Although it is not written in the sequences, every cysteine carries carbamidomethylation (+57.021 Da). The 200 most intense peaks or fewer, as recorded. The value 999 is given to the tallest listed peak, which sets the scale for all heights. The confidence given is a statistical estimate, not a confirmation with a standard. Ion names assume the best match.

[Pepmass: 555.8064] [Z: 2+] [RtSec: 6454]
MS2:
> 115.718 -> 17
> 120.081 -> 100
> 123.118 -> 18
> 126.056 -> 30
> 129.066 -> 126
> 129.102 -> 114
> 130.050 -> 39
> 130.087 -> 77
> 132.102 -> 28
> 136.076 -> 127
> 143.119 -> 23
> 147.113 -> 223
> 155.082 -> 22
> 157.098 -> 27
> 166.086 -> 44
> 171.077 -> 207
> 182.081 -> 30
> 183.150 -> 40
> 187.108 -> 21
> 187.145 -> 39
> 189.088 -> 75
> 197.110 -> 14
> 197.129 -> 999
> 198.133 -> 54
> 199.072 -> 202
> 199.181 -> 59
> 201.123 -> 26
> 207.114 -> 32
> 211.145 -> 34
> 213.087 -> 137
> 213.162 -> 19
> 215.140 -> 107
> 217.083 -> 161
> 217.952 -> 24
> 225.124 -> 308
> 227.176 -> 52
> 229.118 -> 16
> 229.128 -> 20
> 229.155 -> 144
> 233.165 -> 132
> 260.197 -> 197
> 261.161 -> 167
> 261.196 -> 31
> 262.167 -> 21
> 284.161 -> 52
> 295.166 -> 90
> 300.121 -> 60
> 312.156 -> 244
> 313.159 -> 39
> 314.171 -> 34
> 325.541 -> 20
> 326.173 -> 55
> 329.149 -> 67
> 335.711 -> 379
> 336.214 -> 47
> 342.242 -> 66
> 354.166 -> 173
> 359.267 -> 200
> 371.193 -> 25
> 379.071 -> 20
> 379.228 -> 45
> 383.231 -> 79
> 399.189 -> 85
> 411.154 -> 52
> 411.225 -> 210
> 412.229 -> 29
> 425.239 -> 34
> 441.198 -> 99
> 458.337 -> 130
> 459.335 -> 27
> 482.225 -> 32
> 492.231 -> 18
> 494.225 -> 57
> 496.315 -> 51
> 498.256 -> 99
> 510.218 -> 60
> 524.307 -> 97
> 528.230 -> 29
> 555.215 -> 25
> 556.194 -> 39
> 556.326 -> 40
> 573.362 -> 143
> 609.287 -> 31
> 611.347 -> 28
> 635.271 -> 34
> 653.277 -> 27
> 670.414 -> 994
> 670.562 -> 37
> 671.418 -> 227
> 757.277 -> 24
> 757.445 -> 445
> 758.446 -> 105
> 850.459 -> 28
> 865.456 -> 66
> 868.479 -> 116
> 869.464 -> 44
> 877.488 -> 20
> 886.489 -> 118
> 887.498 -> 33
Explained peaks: 147.11 [y(1) +K]; 260.20 [y(2) +L]; 359.27 [y(3) +V]; 458.34 [y(4) +V]; 573.36 [y(5) +D]; 670.41 [y(6) +P]; 335.71 [y(6)²⁺]; 757.45 [y(7) +S]; 379.23 [y(7)²⁺]; 886.49 [y(8) +E]; 225.12 [b(2) +[-17.0265]-QI]; 354.17 [b(3) +E]; 441.20 [b(4) +S]; 653.28 [b(6) +PD]; 129.10 [y(1)-H2O]; 130.09 [y(1)-NH3]; 342.24 [y(3)-NH3]; 868.48 [y(8)-H2O]; 869.46 [y(8)-NH3]; 207.11 [b(2)-H2O]; 635.27 [b(6)-H2O]; 197.13 [a(2)]; 326.17 [a(3)]; 189.09 [int ES-CO]; 199.07 [int ES-H2O]; 213.09 [int PD]; 213.16 [int VL]; 217.08 [int ES]; 300.12 [int SPD]; 312.16 [int PDV]; 314.17 [int DVV]; 399.19 [int SPDV]; 411.23 [int PDVV]; 524.31 [int PDVVL]; 198.13 [a(2)+i]; 313.16 [int PDV+i]; 336.21 [y(6)²⁺+i]; 412.23 [int PDVV+i]; 671.42 [y(6)+i]; 758.45 [y(7)+i]; 887.50 [y(8)+i]
Best candidate: [-17.0265]-QIESPDVVLK - very strong, 99%
PTMs: cyclisation to pyroglutamate on the N-terminus
Share of listed intensity explained: 70%
Backbone bonds with an ion: 8 of 9
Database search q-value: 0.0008
Taxon: Danio rerio
Order not fixed by the main ion series: Q1-I2

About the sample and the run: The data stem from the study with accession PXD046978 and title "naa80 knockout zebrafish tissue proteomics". Species sampled: Danio rerio. Tissue lysis in NP-40 buffer, reduction/alkylation, protein aggregation capture on magnetic beads, trypsin/LysC digestion, C18 desalting; nanoLC 50 cm C18, 195 min gradient, Orbitrap Exploris 480 DDA Top15 HCD. Proteolysis: trypsin. MS/MS on Orbitrap Exploris 480, fragmentation by HCD.